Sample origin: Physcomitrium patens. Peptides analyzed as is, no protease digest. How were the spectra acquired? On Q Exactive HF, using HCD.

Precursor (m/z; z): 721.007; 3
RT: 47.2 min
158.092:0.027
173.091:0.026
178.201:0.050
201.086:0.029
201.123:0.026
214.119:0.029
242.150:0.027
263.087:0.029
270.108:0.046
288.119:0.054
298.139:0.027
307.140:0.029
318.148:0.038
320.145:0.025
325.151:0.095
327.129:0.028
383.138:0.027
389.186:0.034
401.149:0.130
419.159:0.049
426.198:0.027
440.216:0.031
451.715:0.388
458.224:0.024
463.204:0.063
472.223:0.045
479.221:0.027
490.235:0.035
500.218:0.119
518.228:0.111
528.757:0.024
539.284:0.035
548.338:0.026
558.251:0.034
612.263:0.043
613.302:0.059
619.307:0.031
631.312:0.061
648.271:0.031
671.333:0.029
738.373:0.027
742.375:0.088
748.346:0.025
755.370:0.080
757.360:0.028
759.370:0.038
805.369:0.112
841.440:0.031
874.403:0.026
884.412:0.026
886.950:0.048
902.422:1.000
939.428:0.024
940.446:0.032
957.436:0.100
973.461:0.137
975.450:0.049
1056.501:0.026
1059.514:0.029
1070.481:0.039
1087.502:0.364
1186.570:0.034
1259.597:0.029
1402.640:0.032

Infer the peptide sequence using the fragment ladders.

In neutral form, the 3+ precursor at m/z 721.007 has a mass of 2159.999 Da.

y ladder, starting at 19.018 for water plus a proton, read from the C-terminus:
y2 263.087: +244.069 = a gap consistent with D + E, or M(+15.99) + P
y4 463.204: +200.117 = a gap consistent with L/I + S, or T + V
y5 619.307: +156.103 = R
y6 748.346: +129.039 = E
y7 805.369: +57.023 = G
y8 902.422: +97.053 = P
y9 973.461: +71.039 = A
y10 1087.502: +114.041 = N
y11 1186.570: +99.068 = V
y13 1402.640: +216.070 = a gap consistent with D + T, or E + S
Spacing between the final y ion and MH+: 758.37 = a stretch of undetermined residues

Beginning at a proton (1.007), read the b ions from the N-terminus:
b2 201.086: +200.079 = a gap consistent with A + E, or C + P
b3 288.119: +87.033 = S
b4 419.159: +131.040 = M
b5 518.228: +99.069 = V
b6 631.312: +113.084 = L/I
b7 759.370: +128.058 = Q
b8 874.403: +115.033 = D
b9 975.450: +101.047 = T
b(n) 1259.597: +284.147 = a gap consistent with F + H, or Q + R

That gives [200.079 Da]SMVLQDTVNAPGER[200.117 Da][244.069 Da]; these steps do not settle the rest. L stands for leucine or isoleucine, which have the same mass.

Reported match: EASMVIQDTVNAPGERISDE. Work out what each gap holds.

- EA: calculated 200.080, observed 200.079
- IS: calculated 200.116, observed 200.117
- DE: calculated 244.070, observed 244.069
Whole peptide: calculated 2160.000 Da, measured 2159.999.

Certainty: secure
Peak identities: y8 at 902.42, y8++ at 451.72, y10 at 1087.50, y9 at 973.46, b4-H2O at 401.15, b5-H2O at 500.22, y7 at 805.37, b5 at 518.23, b9-H2O at 957.44, y4 at 463.20, b6 at 631.31, b6-H2O at 613.30, b3 at 288.12, b4 at 419.16, b9 at 975.45, b3-H2O at 270.11, y10-NH3 at 1070.48, b7 at 759.37, internal-SMV at 318.15, a5 at 490.24, y11 at 1186.57, internal-ASMV at 389.19, y13 at 1402.64, y5 at 619.31, internal-VN at 214.12, y2 at 263.09, b2 at 201.09, b12 at 1259.60, internal-IQ at 242.15, b10-H2O at 1056.50, a2 at 173.09, b8 at 874.40, internal-TV at 201.12, y8-H2O at 884.41, y6 at 748.35, internal-IQDT at 458.22